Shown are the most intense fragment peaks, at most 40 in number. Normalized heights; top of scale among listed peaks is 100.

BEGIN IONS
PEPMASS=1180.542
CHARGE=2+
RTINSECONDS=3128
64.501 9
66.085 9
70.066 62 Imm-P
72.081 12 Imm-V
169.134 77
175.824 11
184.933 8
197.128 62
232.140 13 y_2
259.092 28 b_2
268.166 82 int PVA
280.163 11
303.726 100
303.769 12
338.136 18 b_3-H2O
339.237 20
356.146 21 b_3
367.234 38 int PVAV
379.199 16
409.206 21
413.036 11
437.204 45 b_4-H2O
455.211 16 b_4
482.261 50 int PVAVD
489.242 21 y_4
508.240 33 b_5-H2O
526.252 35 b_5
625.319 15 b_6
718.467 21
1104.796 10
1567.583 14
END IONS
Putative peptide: EEPVAVDYPTIGAPGEMDQEGR
Reliability: strong
Chemical formula: C100H154N26O38S | Calculated mass: 2359.0638 Da | Backbone bonds with an ion: 7 of 21 | From protein: Exodeoxyribonuclease III (FTRO_0013170, A0A3F3H891) | Residues: 89-110 | Protein's organism: Fructobacillus tropaeoli | Measured neutral mass: 2359.069 Da | Order not fixed by the main ion series: D7-D18, Q19-E20, G21-R22

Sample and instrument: The sample was sourced from Fructobacillus tropaeoli. Digestion of the proteins employed trypsin. Which instrument and fragmentation? Q Exactive HF and HCD.